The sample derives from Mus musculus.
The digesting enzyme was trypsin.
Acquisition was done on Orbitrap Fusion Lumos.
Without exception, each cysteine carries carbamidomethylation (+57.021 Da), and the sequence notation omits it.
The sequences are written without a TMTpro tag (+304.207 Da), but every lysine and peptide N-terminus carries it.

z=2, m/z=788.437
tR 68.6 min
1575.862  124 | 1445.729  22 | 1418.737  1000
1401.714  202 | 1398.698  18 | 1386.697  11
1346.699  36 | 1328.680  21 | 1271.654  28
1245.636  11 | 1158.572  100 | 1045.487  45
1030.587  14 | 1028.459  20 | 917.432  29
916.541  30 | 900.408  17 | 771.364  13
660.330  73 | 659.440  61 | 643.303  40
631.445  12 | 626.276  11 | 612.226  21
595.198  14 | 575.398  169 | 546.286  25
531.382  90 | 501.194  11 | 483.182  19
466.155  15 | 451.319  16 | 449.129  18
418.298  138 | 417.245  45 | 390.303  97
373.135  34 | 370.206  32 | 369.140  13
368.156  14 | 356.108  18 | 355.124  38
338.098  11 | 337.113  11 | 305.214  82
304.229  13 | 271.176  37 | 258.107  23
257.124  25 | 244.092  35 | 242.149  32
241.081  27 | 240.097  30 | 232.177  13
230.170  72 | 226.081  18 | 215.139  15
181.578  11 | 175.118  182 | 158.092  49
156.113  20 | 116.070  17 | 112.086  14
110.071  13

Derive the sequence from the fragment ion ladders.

For the precursor at m/z 788.437 in charge state 2+, the neutral mass is 1574.859 Da.

The y ions, taken from the C-terminus, build up from water plus a proton (19.018):
y1 175.118: +156.100 = R
y3 417.245: +242.127 = maybe E + L/I; order not shown
y4 546.286: +129.041 = E
y5 660.330: +114.044 = N
y7 917.432: +257.102 = maybe A + W, or C(+57.02) + P, or E + Q; order not shown
y8 1045.487: +128.055 = Q
y9 1158.572: +113.085 = L/I
Spacing between the final y ion and MH+: 417.29 = L/I with the terminal +304.21

We read the b series from the N-terminus, starting from a proton (1.007):
b1 418.298: +417.291 = L/I with the terminal +304.21
b2 531.382: +113.084 = L/I
b3 659.440: +128.058 = Q
b5 916.541: +257.101 = maybe A + W, or C(+57.02) + P, or E + Q; order not shown
b6 1030.587: +114.046 = N

The steps fix LLQ[257.101]NE[242.127]R, where a mass stands for residues that they leave open. I and L are not distinguished.

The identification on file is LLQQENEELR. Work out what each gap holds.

- QE: calculated 257.101, observed 257.101
- EL: calculated 242.127, observed 242.127
Calculated mass 1574.859 Da; observed 1574.859 Da.

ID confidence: confident
Interpreted peaks: imm(R-NH3) = 112.09, y1-NH3 = 158.09, y1 = 175.12, y2-NH3 = 271.18, whole tag = 305.21, internal ENE-H2O = 355.12, internal LQQ = 370.21, internal ENE = 373.14, a1 = 390.30, y3 = 417.25, b1 = 418.30, internal QENE = 501.19, b2 = 531.38, y4 = 546.29, a3 = 631.45, y5-NH3 = 643.30, b3 = 659.44, y5 = 660.33, y6-H2O = 771.36, y7-NH3 = 900.41, b5 = 916.54, y7 = 917.43, y8-NH3 = 1028.46, b6 = 1030.59, y8 = 1045.49, y9 = 1158.57, parent = 1575.86